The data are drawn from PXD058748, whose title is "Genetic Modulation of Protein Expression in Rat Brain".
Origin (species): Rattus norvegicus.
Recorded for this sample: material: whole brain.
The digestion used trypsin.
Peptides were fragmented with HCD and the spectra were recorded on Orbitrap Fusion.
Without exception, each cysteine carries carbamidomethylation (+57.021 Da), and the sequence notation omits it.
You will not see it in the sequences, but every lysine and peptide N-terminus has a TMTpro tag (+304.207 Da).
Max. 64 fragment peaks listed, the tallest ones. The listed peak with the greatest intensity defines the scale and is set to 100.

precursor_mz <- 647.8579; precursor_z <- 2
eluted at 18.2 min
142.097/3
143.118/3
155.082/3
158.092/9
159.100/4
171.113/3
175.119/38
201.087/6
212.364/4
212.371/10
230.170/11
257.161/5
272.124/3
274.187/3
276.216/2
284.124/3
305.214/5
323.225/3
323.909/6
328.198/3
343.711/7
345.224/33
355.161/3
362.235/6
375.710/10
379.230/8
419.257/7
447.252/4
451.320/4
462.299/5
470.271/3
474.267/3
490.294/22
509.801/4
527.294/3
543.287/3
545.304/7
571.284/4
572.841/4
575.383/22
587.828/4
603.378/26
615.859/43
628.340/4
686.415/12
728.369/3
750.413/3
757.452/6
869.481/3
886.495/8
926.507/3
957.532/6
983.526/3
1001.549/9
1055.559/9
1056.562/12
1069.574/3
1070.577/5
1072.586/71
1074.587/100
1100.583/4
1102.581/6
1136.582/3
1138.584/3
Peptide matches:
#1 GGAIM[Oxidation]AEAVR | very strong
Elemental formula: C48[13C]7H96N14[15N]2O17S; Calculated monoisotopic mass: 1293.7036 Da; Mass error: -1.8 ppm; Bonds covered: 9 of 9; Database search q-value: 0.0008
Annotated peaks:
  615.859 precursor-CH4SO²⁺
  175.119 y1
  345.224 y3
  603.378 b4
  575.383 a4
  490.294 b3
  686.415 b5-CH4SO
  158.092 y1-NH3
  886.495 b7-CH4SO
  419.257 b2
  545.304 y5
  1102.581 b9-H2O
  362.235 b1
  757.452 b6-CH4SO
  957.532 b8-CH4SO
  305.214 whole tag
  462.299 a3
  257.161 y2-NH3
  628.340 y6-CH4SO
  869.481 y9-CH4SO
  750.413 b5
  274.187 y2
  527.294 y5-H2O
  328.198 y3-NH3
  272.124 int AEA
  474.267 y4